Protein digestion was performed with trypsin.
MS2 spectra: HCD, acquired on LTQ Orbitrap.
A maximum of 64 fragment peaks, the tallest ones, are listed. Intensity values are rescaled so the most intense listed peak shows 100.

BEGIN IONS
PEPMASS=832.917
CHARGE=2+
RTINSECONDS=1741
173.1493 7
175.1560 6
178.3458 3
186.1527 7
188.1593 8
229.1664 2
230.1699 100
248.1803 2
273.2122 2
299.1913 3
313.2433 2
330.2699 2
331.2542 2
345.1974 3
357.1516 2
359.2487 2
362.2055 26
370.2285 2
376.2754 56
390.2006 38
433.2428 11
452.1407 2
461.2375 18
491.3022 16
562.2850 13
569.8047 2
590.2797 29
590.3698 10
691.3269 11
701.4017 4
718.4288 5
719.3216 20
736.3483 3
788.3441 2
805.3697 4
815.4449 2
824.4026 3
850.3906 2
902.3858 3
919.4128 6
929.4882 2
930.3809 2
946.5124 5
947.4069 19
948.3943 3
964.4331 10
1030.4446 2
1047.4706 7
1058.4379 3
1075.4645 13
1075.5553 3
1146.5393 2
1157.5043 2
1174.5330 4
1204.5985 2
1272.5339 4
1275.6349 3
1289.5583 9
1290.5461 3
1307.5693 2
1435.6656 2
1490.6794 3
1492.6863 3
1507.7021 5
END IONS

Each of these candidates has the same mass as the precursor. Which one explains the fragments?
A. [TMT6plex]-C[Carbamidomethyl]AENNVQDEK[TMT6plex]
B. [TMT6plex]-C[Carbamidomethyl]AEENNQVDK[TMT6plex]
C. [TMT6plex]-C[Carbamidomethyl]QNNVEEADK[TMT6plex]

Answer: B
Matched fragment ions of the b and y series: 8 for A, 16 for B and 6 for C.

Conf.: almost certain
Explained peaks:
- 230.1699: cleaved tag
- 376.2754: y1
- 390.2006: b1
- 590.2797: b3
- 362.2055: a1
- 719.3216: b4
- 947.4069: b6
- 461.2375: b2
- 491.3022: y2
- 1075.4645: b7
- 562.2850: a3
- 691.3269: a4
- 433.2428: a2
- 590.3698: y3
- 1289.5583: b9
- 1047.4706: a7
- 919.4128: a6
- 718.4288: y4
- 946.5124: y6
- 1272.5339: b9-NH3
- 1174.5330: b8
- 701.4017: y4-NH3
- 1075.5553: y7
- 1275.6349: y9
- 1058.4379: b7-NH3
- 824.4026: parent-NH3^2+
- 357.1516: internal NNQ
- 930.3809: b6-NH3
- 1204.5985: y8
- 929.4882: y6-NH3
- 359.2487: y1-NH3
- 1146.5393: a8
- 1157.5043: b8-NH3
- 815.4449: y5-NH3